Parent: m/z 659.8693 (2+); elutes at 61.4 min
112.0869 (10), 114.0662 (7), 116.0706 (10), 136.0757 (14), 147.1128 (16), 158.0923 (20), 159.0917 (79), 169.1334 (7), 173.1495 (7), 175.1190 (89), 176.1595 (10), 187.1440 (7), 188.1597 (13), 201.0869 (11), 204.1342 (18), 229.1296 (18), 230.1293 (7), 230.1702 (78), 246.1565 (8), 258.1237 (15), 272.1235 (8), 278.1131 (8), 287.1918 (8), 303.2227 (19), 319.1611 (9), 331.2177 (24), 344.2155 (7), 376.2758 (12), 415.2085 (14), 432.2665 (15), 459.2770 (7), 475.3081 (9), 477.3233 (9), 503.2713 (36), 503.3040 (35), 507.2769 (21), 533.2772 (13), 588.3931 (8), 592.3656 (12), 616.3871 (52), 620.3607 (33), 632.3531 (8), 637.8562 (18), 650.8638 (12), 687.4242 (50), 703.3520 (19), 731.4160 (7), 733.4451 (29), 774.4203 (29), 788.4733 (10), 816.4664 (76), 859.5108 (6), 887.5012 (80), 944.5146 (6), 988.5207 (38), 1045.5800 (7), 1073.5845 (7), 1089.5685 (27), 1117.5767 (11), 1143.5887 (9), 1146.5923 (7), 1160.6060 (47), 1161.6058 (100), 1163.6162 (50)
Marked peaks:
R-NH3 immonium 112.09
y(1)-NH3 158.09
W immonium 159.09
y(1) 175.12
int AE 201.09
y(2)-NH3 229.13
int AW-CO 230.13
intact tag 230.17
y(2) 246.16
int AW 258.12
int AEA 272.12
a(1) 303.22
b(1) 331.22
y(3)-NH3 415.21
b(2) 432.27
a(3) 475.31
y(4) 503.27
b(3) 503.30
a(4) 588.39
b(4) 616.39
parent-H2O^2+ 650.86
b(5) 687.42
y(6) 703.35
a(6) 788.47
b(6) 816.47
a(7) 859.51
b(7) 887.50
y(9) 988.52
b(8) 1073.58
Best match: [TMT6plex]-TTAIAEAWAR
Match confidence: 0.99
Next best: none found
Calculated monoisotopic mass: 1317.7244 Da | Intensity explained: 58% | Bonds covered: 9 of 9 | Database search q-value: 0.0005 | Peptide ends: one end was not made by the enzyme | Order taken from the database: none

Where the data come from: organism=Homo sapiens. Sample conditions: strain: HEK293; material: cell lysate; treatment: anti-myc co-immunoprecipitation (PMP22 bait); extract: anti-myc immunoprecipitate; method: TMT 6-plex, MudPIT LC-MS/MS. Cleaved with trypsin. Tandem mass spectra were obtained by HCD.